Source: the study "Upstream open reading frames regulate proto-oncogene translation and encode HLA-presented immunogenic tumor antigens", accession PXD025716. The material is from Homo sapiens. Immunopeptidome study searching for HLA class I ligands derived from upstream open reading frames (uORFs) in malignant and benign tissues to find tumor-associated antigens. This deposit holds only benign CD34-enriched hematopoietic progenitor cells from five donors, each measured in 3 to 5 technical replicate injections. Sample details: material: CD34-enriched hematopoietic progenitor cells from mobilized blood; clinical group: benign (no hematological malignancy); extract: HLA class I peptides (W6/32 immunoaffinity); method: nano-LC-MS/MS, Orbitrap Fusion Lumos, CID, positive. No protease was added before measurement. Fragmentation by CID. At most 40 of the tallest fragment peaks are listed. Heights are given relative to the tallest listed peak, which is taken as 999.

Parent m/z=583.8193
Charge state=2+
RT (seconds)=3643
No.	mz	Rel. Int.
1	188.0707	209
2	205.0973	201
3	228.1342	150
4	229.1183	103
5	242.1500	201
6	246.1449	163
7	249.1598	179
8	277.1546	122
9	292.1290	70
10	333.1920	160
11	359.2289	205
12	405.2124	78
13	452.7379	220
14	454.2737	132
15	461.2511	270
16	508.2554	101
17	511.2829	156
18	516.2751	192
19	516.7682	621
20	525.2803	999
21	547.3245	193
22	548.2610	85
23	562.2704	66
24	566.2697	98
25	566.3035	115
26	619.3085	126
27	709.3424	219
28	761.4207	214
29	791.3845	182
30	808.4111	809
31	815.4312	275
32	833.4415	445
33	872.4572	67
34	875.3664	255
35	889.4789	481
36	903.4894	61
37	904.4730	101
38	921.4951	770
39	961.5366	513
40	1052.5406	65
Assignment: QRYNFVLQV
Probability: 99%
Other candidates: none close
PTMs: none; Precursor mass error: -0.3 ppm; Bond coverage: 5 of 8; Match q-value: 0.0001; Protein: Multimerin-1 (MMRN1, Q13201); Observed mass: 1165.624 Da
Peak identities:
246.1449,y2
359.2289,y3
562.2704,b4
709.3424,b5
808.4111,b6
921.4951,b7
461.2511,b7 2+
525.2803,b8 2+
228.1342,y2-H2O
229.1183,y2-NH3
791.3845,b6-NH3
903.4894,b7-H2O
904.4730,b7-NH3
452.7379,b7-NH3 2+
516.2751,b8-H2O 2+
516.7682,b8-NH3 2+
242.1500,internal LQ